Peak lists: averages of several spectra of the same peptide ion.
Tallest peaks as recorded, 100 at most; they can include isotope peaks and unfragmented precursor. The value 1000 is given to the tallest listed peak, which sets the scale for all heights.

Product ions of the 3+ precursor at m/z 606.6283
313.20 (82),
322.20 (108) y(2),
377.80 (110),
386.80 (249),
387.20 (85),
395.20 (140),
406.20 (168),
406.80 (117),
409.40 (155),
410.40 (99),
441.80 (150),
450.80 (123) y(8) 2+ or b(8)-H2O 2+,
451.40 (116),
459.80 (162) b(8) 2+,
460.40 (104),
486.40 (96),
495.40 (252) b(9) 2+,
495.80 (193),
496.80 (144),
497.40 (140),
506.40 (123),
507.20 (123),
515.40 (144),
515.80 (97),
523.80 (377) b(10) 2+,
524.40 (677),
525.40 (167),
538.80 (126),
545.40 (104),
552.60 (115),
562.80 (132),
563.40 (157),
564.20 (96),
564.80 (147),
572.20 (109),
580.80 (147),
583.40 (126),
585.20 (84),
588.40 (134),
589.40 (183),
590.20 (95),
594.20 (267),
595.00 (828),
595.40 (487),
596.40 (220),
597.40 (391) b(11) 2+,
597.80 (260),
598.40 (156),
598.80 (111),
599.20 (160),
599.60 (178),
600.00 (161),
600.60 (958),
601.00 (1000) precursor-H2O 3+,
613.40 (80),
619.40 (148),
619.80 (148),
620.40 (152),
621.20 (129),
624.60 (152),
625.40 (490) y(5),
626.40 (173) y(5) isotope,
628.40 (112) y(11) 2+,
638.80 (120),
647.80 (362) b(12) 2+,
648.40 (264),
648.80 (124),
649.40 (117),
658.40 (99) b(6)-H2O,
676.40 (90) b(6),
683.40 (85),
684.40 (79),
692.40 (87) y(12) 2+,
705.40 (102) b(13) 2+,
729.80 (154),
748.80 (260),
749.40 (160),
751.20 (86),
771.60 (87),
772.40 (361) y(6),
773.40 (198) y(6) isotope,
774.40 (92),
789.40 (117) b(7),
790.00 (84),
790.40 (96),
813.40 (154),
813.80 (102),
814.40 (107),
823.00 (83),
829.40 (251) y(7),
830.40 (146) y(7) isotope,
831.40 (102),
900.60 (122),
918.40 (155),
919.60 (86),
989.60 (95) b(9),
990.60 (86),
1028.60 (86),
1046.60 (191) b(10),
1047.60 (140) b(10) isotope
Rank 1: EGFTQLLEAGFTDSFR
Est. probability: 99%
Not ruled out: -
Modified residues: none | Calculated monoisotopic mass: 1816.8632 Da | Matched intensity: 30% | Residues whose order the peaks leave open: E1-T4, F15-R16

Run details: The sample derives from Danio rerio. Which fragmentation method? CID. Fragments were measured at unit resolution, so match them within 0.5 m/z.